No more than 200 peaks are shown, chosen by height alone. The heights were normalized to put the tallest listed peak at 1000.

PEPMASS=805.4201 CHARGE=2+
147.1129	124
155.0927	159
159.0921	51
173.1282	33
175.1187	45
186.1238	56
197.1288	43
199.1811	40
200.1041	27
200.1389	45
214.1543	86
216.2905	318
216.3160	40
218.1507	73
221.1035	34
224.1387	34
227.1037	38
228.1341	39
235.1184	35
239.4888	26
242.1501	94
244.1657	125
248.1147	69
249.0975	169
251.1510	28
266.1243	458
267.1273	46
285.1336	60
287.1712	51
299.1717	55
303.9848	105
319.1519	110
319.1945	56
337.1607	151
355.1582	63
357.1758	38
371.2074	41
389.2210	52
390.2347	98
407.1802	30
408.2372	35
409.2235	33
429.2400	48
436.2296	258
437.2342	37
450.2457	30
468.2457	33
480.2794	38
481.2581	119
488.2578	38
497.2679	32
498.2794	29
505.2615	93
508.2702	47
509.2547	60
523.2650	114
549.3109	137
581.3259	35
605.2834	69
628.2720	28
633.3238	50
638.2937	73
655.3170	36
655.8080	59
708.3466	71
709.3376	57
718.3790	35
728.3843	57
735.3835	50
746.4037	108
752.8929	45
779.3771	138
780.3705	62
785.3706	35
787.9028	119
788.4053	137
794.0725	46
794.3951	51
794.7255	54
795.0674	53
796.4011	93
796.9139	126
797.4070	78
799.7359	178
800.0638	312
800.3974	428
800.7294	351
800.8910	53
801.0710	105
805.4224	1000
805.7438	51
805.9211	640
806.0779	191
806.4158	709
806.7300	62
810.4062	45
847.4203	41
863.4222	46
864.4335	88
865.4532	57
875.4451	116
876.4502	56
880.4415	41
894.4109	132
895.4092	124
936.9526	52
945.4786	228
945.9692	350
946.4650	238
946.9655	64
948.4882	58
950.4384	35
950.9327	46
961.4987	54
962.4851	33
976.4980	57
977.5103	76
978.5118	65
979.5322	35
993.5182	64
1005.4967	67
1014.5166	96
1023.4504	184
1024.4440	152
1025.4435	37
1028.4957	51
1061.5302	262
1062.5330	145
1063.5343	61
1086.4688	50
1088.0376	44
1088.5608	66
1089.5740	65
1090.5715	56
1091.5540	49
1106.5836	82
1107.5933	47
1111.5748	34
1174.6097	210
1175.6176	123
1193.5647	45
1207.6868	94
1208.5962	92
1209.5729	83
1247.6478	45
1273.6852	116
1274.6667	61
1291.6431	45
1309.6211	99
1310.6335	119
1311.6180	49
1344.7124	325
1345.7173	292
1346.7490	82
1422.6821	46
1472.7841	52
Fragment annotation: 147.1129 is y1 +K, 218.1507 is y2 +A, 319.1945 is y3 +T, 390.2347 is y4 +A, 505.2615 is y5 +D, 633.3238 is y6 +Q, 746.4037 is y7 +I, 875.4451 is y8 +E, 1061.5302 is y9 +W, 1174.6097 is y10 +L, 1273.6852 is y11 +V, 1344.7124 is y12 +A, 1472.7841 is y13 +Q, 266.1243 is b2 +HQ, 337.1607 is b3 +A, 436.2296 is b4 +V, 549.3109 is b5 +L, 735.3835 is b6 +W, 864.4335 is b7 +E, 977.5103 is b8 +I, 1291.6431 is b11 +QDA, 200.1389 is y2-H2O, 728.3843 is y7-H2O, 248.1147 is b2-H2O, 249.0975 is b2-NH3, 319.1519 is b3-H2O, 847.4203 is b7-NH3, 1088.5608 is b9-NH3, 408.2372 is a4, 796.9139 is p-NH3²⁺, 805.4224 is p²⁺, 299.1717 is int QAV, 357.1758 is int IQD, 159.0921 is immonium W, 267.1273 is b2 isotope, 437.2342 is b4 isotope, 805.9211 is p²⁺ isotope, 806.4158 is p²⁺ 2nd isotope, 876.4502 is y8 isotope, 978.5118 is b8 isotope, 1062.5330 is y9 isotope, 1063.5343 is y9 2nd isotope, 1175.6176 is y10 isotope, 1345.7173 is y12 isotope
Leading candidate: HQAVLWEIQDATAK
Posterior probability: 0.99
Explained intensity: 44%
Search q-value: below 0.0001
Measured neutral mass: 1608.826 Da
Probable co-eluting peptide: QLFHPEQLITGKEDAANNYAR/3 at m/z 805.74, with 175.1187 is y1, 242.1501 is b2, 389.2210 is b3, 523.2650 is y4, 708.3466 is y6, 779.3771 is y7, 894.4109 is y8, 993.5182 is b8, 1023.4504 is y9

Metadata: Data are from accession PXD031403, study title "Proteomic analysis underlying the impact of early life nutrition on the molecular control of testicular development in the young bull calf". The sample was taken from Bos taurus. Sample conditions: material: testes parenchyma. Proteins were proteolysed with trypsin. Tandem mass spectra were obtained on Q Exactive by means of HCD fragmentation.